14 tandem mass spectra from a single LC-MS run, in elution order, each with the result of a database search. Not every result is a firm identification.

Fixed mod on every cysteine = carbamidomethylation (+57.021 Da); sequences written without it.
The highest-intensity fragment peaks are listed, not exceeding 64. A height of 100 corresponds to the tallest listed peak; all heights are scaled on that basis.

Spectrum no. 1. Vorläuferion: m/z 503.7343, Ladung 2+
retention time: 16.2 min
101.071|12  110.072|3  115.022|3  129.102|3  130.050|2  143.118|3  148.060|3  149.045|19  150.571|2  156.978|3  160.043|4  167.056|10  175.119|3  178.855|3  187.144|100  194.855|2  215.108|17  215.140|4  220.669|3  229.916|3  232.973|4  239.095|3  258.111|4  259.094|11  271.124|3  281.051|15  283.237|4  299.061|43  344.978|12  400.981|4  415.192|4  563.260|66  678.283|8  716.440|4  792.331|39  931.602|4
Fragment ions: 148.060 (y1+), 563.260 (y4+), 678.283 (y5+), 792.331 (y6+), 215.140 (b2+), 130.050 (y1-H2O+), 258.111 (y2-H2O+), 259.094 (y2-NH3+), 415.192 (y3-NH3+), 187.144 (a2+), 101.071 (imm. Q)
Best hit: TLNDMRQE
Confidence in the match: secure, 98%

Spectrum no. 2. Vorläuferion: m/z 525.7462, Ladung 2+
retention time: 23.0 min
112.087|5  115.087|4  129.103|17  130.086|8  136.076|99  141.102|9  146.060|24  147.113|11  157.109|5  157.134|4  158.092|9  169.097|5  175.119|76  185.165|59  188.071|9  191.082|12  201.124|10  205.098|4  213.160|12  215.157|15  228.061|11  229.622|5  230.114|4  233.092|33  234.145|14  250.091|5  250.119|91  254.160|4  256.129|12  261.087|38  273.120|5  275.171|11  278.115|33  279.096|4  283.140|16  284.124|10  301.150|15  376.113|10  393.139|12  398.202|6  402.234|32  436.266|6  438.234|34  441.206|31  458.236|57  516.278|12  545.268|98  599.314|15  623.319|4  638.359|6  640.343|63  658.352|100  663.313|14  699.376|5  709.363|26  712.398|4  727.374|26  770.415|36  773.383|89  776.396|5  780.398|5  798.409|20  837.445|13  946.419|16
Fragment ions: 175.119 (y1+), 458.236 (y4+), 229.622 (y4++), 545.268 (y5+), 658.352 (y6+), 773.383 (y7+), 278.115 (b2+), 393.139 (b3+), 157.109 (y1-H2O+), 158.092 (y1-NH3+), 273.120 (y2-NH3+), 441.206 (y4-NH3+), 640.343 (y6-H2O+), 261.087 (b2-NH3+), 376.113 (b3-NH3+), 250.119 (a2+), 141.102 (PA-CO internal), 169.097 (PA internal), 201.124 (IS internal), 256.129 (SPA internal), 279.096 (YD internal), 284.124 (PAD internal), 112.087 (imm. R-NH3), 136.076 (imm. Y)
Best hit: NYDISPADR
Confidence in the match: secure, 99%

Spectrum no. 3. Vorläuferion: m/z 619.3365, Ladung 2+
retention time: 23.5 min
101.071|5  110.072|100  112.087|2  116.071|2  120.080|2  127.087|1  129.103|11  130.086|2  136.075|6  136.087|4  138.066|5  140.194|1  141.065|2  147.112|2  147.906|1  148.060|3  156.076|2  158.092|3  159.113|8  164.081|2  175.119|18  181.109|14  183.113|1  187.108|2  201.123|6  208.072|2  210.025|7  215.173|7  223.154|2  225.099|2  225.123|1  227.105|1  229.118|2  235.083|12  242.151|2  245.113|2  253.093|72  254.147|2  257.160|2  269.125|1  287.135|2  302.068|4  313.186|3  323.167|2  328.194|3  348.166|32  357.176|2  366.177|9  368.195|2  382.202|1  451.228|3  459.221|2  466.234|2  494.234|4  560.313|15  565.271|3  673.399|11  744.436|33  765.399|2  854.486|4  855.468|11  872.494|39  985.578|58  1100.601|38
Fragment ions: 175.119 (y1+), 560.313 (y5+), 673.399 (y6+), 744.436 (y7+), 872.494 (y8+), 985.578 (y9+), 1100.601 (y10+), 253.093 (b2+), 366.177 (b3+), 494.234 (b4+), 565.271 (b5+), 368.195 (b7++), 158.092 (y1-NH3+), 257.160 (y2-NH3+), 328.194 (y6-H2O++), 854.486 (y8-H2O+), 855.468 (y8-NH3+), 235.083 (b2-H2O+), 348.166 (b3-H2O+), 225.099 (a2+), 201.123 (DI-CO internal), 229.118 (DI internal), 242.151 (IQ internal), 269.125 (GTQ-H2O internal), 287.135 (GTQ internal), 313.186 (IQA internal), 357.176 (DIQ internal), 101.071 (imm. Q), 110.072 (imm. H), 112.087 (imm. R-NH3)
Best hit: HDIQALGTQVR
Confidence in the match: secure, 99%

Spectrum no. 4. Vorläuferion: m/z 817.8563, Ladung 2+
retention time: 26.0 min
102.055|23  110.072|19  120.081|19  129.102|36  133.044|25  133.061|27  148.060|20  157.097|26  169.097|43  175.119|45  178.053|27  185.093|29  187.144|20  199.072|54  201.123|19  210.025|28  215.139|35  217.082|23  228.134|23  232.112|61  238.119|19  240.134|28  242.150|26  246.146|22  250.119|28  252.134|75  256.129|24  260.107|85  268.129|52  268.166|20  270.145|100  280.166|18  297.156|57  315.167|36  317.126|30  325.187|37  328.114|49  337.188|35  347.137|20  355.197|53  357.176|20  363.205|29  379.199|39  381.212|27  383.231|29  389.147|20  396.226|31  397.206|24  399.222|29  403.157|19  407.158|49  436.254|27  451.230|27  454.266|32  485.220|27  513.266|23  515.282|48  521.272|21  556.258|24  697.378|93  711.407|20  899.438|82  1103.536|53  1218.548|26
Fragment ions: 175.119 (y1+), 697.378 (y6+), 899.438 (y8+), 1103.536 (y10+), 1218.548 (y11+), 217.082 (b2+), 199.072 (b2-H2O+), 328.114 (b3-H2O+), 407.158 (N[Deamidated]GFS internal), 102.055 (imm. E), 110.072 (imm. H), 120.081 (imm. F)
Best hit: DTEAN[Deamidated]GFSDSHNALR
Confidence in the match: favoured, 65%
Not ruled out: none of these - outside chance, 35%

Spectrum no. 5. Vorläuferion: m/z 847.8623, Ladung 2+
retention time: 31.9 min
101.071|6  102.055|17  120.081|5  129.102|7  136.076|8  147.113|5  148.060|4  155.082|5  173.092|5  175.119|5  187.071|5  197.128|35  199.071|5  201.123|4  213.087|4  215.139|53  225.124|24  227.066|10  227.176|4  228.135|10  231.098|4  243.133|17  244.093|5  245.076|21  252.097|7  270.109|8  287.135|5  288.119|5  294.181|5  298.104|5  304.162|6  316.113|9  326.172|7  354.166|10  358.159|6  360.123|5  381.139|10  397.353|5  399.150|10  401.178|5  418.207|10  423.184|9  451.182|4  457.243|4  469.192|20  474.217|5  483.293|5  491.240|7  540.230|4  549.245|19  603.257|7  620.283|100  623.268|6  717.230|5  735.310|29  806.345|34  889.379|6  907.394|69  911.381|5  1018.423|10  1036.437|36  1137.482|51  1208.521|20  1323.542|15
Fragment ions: 148.060 (y1+), 304.162 (y2+), 418.207 (y3+), 549.245 (y4+), 620.283 (y5+), 735.310 (y6+), 806.345 (y7+), 907.394 (y8+), 1036.437 (y9+), 1137.482 (y10+), 1208.521 (y11+), 1323.542 (y12+), 243.133 (b2+), 889.379 (b8+), 287.135 (y2-NH3+), 401.178 (y3-NH3+), 603.257 (y5-NH3+), 1018.423 (y9-H2O+), 225.124 (b2-H2O+), 354.166 (b3-H2O+), 469.192 (b4-H2O+), 540.230 (b5-H2O+), 102.055 (a1+), 215.139 (a2+), 155.082 (AT-H2O internal), 173.092 (AT internal), 187.071 (DA internal), 213.087 (TE-H2O internal), 227.066 (ED-H2O internal), 231.098 (TE internal), 245.076 (ED internal), 270.109 (DAT-H2O internal), 288.119 (DAT internal), 298.104 (EDA-H2O internal), 316.113 (EDA internal), 358.159 (LED internal)
Best hit: ELEDATETADAMNRE
Confidence in the match: secure, 99%

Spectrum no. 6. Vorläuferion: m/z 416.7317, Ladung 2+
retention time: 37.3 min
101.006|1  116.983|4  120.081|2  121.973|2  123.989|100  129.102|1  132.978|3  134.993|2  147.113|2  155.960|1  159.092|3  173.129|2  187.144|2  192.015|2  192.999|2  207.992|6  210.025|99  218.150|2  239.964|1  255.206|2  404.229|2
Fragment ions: 147.113 (y1+), 218.150 (y2+), 404.229 (y3+), 129.102 (y1-H2O+), 173.129 (a2+), 159.092 (imm. W)
Best hit: VTLDWAK
Confidence in the match: uncertain, 40%
Not ruled out: none of these - uncertain, 60%

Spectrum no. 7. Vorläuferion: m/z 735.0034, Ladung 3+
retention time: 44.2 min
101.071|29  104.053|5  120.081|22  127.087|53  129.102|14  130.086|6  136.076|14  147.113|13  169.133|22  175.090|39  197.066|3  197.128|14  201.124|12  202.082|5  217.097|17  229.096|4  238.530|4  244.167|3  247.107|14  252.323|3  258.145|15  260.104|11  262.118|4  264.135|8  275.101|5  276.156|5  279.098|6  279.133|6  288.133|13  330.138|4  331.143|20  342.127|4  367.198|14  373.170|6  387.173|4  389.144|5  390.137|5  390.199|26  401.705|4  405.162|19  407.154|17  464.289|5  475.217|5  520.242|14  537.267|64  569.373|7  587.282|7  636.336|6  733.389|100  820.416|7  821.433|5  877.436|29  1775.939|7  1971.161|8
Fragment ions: 147.113 (y1+), 276.156 (y2+), 390.199 (y3+), 537.267 (y4+), 636.336 (y5+), 733.389 (y6+), 367.198 (y6++), 820.416 (y7+), 877.436 (y8+), 331.143 (b3+), 129.102 (y1-H2O+), 130.086 (y1-NH3+), 258.145 (y2-H2O+), 373.170 (y3-NH3+), 520.242 (y4-NH3+), 401.705 (y7-H2O++), 175.090 (a2+), 169.133 (PV-CO internal), 197.128 (PV internal), 201.124 (LS internal), 202.082 (NS internal), 260.104 (MQ internal), 262.118 (FN internal), 279.098 (YD internal), 330.138 (TGGN internal), 407.154 (QYD internal), 587.282 (PVFNE internal), 101.071 (imm. Q), 104.053 (imm. M), 120.081 (imm. F), 136.076 (imm. Y)
Best hit: AMQYDLSTTGGNSGSPVFNEK
Confidence in the match: probable, 90%

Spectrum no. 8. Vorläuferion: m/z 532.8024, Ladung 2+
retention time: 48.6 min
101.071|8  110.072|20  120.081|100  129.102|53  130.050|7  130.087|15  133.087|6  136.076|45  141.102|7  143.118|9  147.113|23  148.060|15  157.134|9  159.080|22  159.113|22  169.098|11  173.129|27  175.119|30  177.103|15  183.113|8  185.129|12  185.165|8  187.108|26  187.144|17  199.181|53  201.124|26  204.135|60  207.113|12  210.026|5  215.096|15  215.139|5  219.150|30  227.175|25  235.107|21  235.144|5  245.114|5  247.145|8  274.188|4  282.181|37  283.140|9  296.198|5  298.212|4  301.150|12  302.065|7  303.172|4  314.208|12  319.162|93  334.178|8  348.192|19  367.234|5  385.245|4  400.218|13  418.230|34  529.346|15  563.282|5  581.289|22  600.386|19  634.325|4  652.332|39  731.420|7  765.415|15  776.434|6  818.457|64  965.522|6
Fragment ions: 175.119 (y1+), 274.188 (y2+), 529.346 (y5+), 600.386 (y6+), 731.420 (y7+), 818.457 (y8+), 965.522 (y9+), 247.145 (b2+), 334.178 (b3+), 219.150 (a2+), 298.212 (VVV internal), 120.081 (imm. F)
Best hit: VFSMAGVVVR
Confidence in the match: probable, 90%

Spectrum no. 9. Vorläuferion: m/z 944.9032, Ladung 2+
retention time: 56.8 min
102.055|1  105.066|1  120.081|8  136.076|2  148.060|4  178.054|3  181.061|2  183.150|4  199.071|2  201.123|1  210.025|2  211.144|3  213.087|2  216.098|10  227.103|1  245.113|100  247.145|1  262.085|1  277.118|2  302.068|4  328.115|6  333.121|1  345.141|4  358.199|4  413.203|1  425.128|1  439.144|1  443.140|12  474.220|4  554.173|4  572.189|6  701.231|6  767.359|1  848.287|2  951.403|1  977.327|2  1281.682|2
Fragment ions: 148.060 (y1+), 245.113 (y2+), 358.199 (y3+), 216.098 (b2+), 345.141 (b3+), 767.359 (b7+), 227.103 (y2-H2O+), 199.071 (b2-NH3+), 328.115 (b3-NH3+), 183.150 (PL-CO internal), 211.144 (PL internal), 213.087 (PD internal), 277.118 (EF internal), 443.140 (PDDD internal), 572.189 (PDDDE internal), 701.231 (PDDDEE internal), 102.055 (imm. E), 120.081 (imm. F)
Best hit: SQEPLPDDDEEFELPE
Confidence in the match: probable, 90%

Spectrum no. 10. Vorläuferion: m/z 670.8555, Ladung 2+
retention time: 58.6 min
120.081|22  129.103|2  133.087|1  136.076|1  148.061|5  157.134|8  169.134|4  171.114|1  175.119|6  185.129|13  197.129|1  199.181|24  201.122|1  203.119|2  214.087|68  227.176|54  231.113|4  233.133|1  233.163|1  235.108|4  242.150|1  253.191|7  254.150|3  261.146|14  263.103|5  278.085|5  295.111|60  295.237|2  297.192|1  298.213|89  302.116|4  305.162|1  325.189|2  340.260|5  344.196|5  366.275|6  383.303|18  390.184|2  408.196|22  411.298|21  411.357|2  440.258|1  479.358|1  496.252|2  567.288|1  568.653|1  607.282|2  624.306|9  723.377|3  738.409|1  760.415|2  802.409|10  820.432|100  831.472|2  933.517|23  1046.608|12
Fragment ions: 175.119 (y1+), 496.252 (y4+), 567.288 (y5+), 624.306 (y6+), 723.377 (y7+), 820.432 (y8+), 933.517 (y9+), 1046.608 (y10+), 295.111 (b2+), 408.196 (b3+), 305.162 (y2-NH3+), 607.282 (y6-NH3+), 231.113 (b2-CH4SO+), 344.196 (b3-CH4SO+), 390.184 (b3-H2O+), 169.134 (PV-CO internal), 197.129 (PV internal), 199.181 (IL-CO internal), 227.176 (IL internal), 235.108 (SF internal), 254.150 (PVG internal), 325.189 (PVGA internal), 120.081 (imm. F)
Best hit: FM[Oxidation]ILPVGASSFR
Confidence in the match: secure, 99%

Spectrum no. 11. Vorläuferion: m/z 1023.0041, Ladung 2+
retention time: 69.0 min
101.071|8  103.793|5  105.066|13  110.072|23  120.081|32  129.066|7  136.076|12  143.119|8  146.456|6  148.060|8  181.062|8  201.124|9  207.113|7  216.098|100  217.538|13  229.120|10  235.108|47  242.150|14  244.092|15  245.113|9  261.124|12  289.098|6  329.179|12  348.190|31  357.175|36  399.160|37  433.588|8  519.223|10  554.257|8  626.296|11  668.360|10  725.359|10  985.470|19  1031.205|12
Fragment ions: 148.060 (y1+), 399.160 (y3+), 626.296 (y5+), 725.359 (y6+), 985.470 (y8+), 216.098 (b2+), 329.179 (b3+), 244.092 (y2-H2O+), 554.257 (b5-H2O+), 201.124 (DL-CO internal), 229.120 (DL internal), 242.150 (QL internal), 261.124 (PY internal), 357.175 (LQD internal), 101.071 (imm. Q), 110.072 (imm. H), 120.081 (imm. F), 136.076 (imm. Y)
Best hit: SQLQDLVEFPYVNLHNE
Confidence in the match: probable, 85%
Not ruled out: none of these - outside chance, 15%

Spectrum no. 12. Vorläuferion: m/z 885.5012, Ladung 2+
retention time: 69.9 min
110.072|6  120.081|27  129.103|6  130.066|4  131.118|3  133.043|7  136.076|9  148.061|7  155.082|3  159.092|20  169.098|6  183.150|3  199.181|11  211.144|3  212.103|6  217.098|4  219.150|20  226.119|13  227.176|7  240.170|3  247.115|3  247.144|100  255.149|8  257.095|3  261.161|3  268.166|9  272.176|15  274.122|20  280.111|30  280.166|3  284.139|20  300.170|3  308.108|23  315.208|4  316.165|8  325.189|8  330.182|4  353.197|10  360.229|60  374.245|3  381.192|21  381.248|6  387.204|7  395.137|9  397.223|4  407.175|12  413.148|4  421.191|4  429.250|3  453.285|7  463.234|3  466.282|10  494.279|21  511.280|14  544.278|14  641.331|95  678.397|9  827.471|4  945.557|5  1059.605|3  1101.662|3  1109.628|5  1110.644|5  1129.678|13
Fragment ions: 148.061 (y1+), 544.278 (y4+), 641.331 (y5+), 453.285 (b4+), 678.397 (b6+), 945.557 (b9+), 1129.678 (b11+), 268.166 (PGI internal), 325.189 (PNL internal), 381.192 (PPW internal), 397.223 (PWL internal), 494.279 (PPWL internal), 159.092 (imm. W)
Best hit: KPNLPQPGILAPPWLE
Confidence in the match: favoured, 80%
Not ruled out: none of these - outside chance, 20%

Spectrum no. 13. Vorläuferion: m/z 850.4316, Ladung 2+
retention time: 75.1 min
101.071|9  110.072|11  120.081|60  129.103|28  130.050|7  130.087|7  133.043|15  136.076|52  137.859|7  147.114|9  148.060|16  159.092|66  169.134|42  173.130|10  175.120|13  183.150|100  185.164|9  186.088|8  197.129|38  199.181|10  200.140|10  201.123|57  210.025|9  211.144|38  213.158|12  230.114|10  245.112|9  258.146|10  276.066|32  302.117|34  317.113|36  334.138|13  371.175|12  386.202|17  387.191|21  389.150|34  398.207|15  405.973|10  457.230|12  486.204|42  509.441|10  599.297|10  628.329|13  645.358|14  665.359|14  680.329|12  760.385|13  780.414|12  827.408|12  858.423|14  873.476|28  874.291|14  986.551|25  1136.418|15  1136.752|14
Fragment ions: 147.114 (y1+), 645.358 (y5+), 760.385 (y6+), 873.476 (y7+), 986.551 (y8+), 599.297 (b5+), 827.408 (b7+), 129.103 (y1-H2O+), 130.087 (y1-NH3+), 258.146 (y2-H2O+), 386.202 (y3-H2O+), 387.191 (y3-NH3+), 628.329 (y5-NH3+), 201.123 (a2+), 371.175 (PLC internal), 389.150 (LCD internal), 457.230 (DILD internal), 486.204 (PLCD internal), 101.071 (imm. Q), 133.043 (imm. C(cam))
Best hit: DIPLCDILDQIQEK
Confidence in the match: probable, 90%

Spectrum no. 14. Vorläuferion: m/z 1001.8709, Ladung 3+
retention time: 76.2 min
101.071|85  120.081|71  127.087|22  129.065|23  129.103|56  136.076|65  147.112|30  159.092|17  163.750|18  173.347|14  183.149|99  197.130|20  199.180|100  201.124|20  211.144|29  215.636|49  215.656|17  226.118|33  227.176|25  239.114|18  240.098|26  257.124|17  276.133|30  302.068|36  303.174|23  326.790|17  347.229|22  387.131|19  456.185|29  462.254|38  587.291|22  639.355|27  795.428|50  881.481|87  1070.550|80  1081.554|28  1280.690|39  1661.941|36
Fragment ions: 147.112 (y1+), 347.229 (y3+), 462.254 (y4+), 795.428 (y7+), 1070.550 (y9+), 1280.690 (y11+), 227.176 (b2+), 129.103 (y1-H2O+), 199.180 (a2+), 101.071 (imm. Q), 120.081 (imm. F), 136.076 (imm. Y)
Best hit: LLQQM[Oxidation]NVGTRPINLEPIFQGYIDSLK
Confidence in the match: probable, 90%

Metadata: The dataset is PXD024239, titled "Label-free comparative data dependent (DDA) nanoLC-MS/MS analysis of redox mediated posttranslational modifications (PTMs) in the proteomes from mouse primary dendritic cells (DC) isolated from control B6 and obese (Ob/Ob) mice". The material is from Mus musculus. Splenic dendritic cells (Flt3-L expanded) lysed; reduced (TCEP), alkylated (iodoacetamide), digested with Lys-C, trypsin and Glu-C; C18 desalted. Easy nLC 1000, 120 min gradient, Q Exactive HF positive DDA top15 HCD; technical duplicates. Enzyme used for proteolysis: trypsin. Measured on Q Exactive HF.